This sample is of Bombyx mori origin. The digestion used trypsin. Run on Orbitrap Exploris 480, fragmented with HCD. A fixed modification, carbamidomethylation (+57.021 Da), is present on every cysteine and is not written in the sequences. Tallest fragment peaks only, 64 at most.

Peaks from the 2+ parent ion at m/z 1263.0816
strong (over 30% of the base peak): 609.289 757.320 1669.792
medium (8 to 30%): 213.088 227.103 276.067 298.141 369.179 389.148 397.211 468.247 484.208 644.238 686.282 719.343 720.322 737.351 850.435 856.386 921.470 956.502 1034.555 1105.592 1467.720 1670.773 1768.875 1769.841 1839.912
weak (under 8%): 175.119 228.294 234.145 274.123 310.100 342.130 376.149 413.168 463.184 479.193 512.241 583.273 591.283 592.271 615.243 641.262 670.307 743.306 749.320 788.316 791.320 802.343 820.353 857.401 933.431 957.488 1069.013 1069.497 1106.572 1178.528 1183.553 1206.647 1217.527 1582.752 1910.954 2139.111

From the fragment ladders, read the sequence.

At charge 2+, a precursor m/z of 1263.0816 gives a neutral mass of 2524.149 Da.

y series (read from the C-terminus; start 19.018, water plus a proton):
y2 234.145: +215.127 = a gap that may be K + S (this step gives no order)
y3 397.211: +163.066 = Y
y4 512.241: +115.030 = D
y5 609.289: +97.048 = P
y6 737.351: +128.062 = Q
y7 850.435: +113.084 = L/I
y8 921.470: +71.035 = A
y9 1034.555: +113.085 = L/I
y10 1105.592: +71.037 = A
y11 1206.647: +101.055 = T
y13 1467.720: +261.073 = a gap that may be C(+57.02) + T, or M(+15.99) + N (this step gives no order)
y14 1582.752: +115.032 = D
y15 1669.792: +87.040 = S
y16 1768.875: +99.083 = V
y17 1839.912: +71.037 = A
y18 1910.954: +71.042 = A
Mass difference, last y ion to MH+: 614.20 = a gap, not read here

b ions, from the N-terminus, starting at a proton (1.007):
b2 274.123: +273.116 = a gap that may be C(+57.02) + L/I, or S + W (this step gives no order)
b3 389.148: +115.025 = D
b5 615.243: +226.095 = a gap that may be E + P (this step gives no order)
b6 686.282: +71.039 = A
b7 757.320: +71.038 = A
b8 856.386: +99.066 = V

Result: [gap 273.116]D[gap 226.095]AAVSD[gap 261.073]TALALQPDY[gap 215.127], incomplete where a mass is shown. L stands for leucine or isoleucine, which have the same mass.

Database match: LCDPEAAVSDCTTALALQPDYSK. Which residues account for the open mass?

LC[Carbamidomethyl] accounts for the 273.116 gap (calc. 273.115).
PE accounts for the 226.095 gap (calc. 226.095).
C[Carbamidomethyl]T accounts for the 261.073 gap (calc. 261.078).
SK accounts for the 215.127 gap (calc. 215.127).
Whole peptide: calculated 2524.146 Da, measured 2524.149.

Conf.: high, 99%
Fragment assignments:
| m/z | ion |
|---|---|
| 213.09 | internal-DP |
| 227.10 | internal-PE |
| 234.15 | y2 |
| 274.12 | b2 |
| 276.07 | internal-CD |
| 298.14 | internal-PEA |
| 342.13 | internal-DPE |
| 369.18 | internal-PEAA |
| 376.15 | internal-PDY |
| 389.15 | b3 |
| 397.21 | y3 |
| 413.17 | internal-DPEA |
| 463.18 | internal-PDYS |
| 468.25 | internal-PEAAV |
| 512.24 | y4 |
| 591.28 | y5-H2O |
| 592.27 | y5-NH3 |
| 609.29 | y5 |
| 615.24 | b5 |
| 686.28 | b6 |
| 719.34 | y6-H2O |
| 720.32 | y6-NH3 |
| 737.35 | y6 |
| 757.32 | b7 |
| 850.44 | y7 |
| 856.39 | b8 |
| 921.47 | y8 |
| 1034.56 | y9 |
| 1069.01 | y20++ |
| 1105.59 | y10 |
| 1206.65 | y11 |
| 1467.72 | y13 |
| 1582.75 | y14 |
| 1669.79 | y15 |
| 1768.88 | y16 |
| 1839.91 | y17 |
| 1910.95 | y18 |